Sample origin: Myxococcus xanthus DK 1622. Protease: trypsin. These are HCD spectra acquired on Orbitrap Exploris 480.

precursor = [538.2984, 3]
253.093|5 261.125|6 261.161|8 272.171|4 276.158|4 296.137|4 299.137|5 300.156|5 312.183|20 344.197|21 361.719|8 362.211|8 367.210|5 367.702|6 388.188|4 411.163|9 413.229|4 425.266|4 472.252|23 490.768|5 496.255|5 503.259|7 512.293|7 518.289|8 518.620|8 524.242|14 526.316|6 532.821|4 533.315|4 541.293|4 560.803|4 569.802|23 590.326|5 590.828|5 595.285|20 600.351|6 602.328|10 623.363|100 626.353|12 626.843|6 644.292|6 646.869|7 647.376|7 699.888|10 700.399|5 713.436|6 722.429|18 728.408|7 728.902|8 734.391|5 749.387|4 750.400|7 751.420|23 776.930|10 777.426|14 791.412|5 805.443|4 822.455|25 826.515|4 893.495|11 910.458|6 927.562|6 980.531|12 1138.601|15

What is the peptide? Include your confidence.
1. LTFLGTSAAQPTLHR - almost certain

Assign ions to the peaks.
mz,ion
623.363,y(5)
822.455,y(7)
569.802,y(11)^2
751.420,y(6)
344.197,b(3)-18
312.183,y(2)
1138.601,y(11)
980.531,y(9)
626.353,y(12)^2
893.495,y(8)
699.888,y(13)^2
261.161,internal FL
362.211,b(3)
750.400,y(14)^2
526.316,y(4)
367.702,y(6)-17^2
367.210,y(6)-18^2
734.391,y(6)-17
490.768,y(9)^2
425.266,y(3)
560.803,y(11)-18^2
805.443,y(7)-17
541.293,y(10)^2
Probably co-isolated: SHADLAPYIDHTLLKPEAR, charge 4, m/z 537.53; its peaks: b(3) 296.137, b(4) 411.163, y(4) 472.252, b(6) 595.285, y(5) 600.351, y(6) 713.436, y(7) 826.515, y(8) 927.562